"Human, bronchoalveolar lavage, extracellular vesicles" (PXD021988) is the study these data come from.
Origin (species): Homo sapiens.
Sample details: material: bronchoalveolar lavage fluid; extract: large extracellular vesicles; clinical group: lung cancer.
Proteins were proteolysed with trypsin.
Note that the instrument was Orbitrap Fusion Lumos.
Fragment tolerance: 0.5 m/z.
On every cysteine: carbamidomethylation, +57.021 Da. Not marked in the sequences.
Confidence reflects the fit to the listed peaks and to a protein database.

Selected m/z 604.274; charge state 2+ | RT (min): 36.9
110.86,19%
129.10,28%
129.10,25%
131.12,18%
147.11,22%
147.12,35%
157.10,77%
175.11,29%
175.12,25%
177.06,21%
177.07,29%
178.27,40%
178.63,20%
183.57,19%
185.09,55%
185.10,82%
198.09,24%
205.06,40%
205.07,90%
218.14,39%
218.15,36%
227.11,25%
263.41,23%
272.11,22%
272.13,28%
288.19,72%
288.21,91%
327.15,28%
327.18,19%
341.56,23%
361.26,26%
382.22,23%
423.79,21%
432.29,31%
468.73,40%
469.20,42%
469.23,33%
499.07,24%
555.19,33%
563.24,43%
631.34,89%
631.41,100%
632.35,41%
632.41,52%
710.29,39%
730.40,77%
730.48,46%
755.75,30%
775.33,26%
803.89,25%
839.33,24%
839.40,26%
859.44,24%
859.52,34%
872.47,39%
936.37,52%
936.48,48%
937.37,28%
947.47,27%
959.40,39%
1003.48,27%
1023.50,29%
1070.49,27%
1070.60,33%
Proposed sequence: SPSPEFSGM(ox)PR - near certain
Mods: oxidation on M9; Theoretical neutral mass: 1206.5339 Da; Bond coverage: 6 of 10; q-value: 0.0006; Measured neutral mass: 1206.533 Da; Residues the ladder does not order: S1-P2, S7-P10
Fragment matches:
  157.10 a2
  175.11 y1
  185.10 b2
  272.11 b3 or y2
  469.20 y8(2+)
  563.24 y5
  710.29 y6
  839.40 y7
  936.37 y8
  1023.50 y9